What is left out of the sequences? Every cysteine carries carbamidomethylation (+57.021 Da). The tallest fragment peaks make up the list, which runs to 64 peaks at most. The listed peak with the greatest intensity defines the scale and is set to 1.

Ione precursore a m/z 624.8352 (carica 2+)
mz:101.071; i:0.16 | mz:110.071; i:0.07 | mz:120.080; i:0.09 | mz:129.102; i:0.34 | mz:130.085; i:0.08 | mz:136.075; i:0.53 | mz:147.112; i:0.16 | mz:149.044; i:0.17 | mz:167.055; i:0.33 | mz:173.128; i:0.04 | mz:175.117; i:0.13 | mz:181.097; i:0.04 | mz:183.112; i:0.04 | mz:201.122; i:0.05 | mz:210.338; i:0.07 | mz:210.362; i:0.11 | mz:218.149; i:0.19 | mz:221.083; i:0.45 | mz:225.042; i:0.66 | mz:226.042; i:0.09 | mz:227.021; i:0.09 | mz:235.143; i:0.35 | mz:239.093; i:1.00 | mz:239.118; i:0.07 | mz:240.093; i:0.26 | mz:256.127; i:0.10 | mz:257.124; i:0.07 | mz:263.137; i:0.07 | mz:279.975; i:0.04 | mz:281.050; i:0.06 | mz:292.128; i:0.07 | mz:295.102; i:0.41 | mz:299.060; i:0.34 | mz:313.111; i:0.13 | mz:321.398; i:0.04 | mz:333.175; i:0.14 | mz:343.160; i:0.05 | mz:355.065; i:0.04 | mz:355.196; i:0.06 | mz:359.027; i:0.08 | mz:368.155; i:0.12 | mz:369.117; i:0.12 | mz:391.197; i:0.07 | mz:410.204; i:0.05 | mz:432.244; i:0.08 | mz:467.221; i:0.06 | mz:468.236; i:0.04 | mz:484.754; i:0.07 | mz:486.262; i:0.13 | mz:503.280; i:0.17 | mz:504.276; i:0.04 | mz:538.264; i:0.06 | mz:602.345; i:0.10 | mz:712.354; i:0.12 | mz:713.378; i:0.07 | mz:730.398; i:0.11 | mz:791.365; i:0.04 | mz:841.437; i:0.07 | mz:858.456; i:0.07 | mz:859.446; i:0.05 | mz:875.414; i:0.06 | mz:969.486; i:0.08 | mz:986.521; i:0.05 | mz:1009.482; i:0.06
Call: VYQQQVAVN(deam)AK (secure, 99%)
Mods: deamidation on N9
Molecular formula: C55H89N15O18
Calculated mass: 1247.6510 Da
Matched intensity: 33%
Cleavages seen: 9 of 10
Neutral mass: 1247.656 Da
Stretches of unproven order: V1-Y2
Annotated peaks:
  136.075 imm Y
  235.143 a2
  129.102 y1-H2O
  218.149 y2
  503.280 y5
  147.112 y1
  101.071 imm Q
  333.175 y3
  486.262 y5-NH3
  730.398 y7
  602.345 y6
  130.085 y1-NH3
  432.244 y4
  969.486 y9-NH3
  263.137 b2
  391.197 b3
  841.437 y8-NH3
  713.378 y7-NH3
  858.456 y8
  986.521 y9
  201.122 y2-NH3

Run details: The digestion used trypsin. The instrument was Q Exactive HF-X.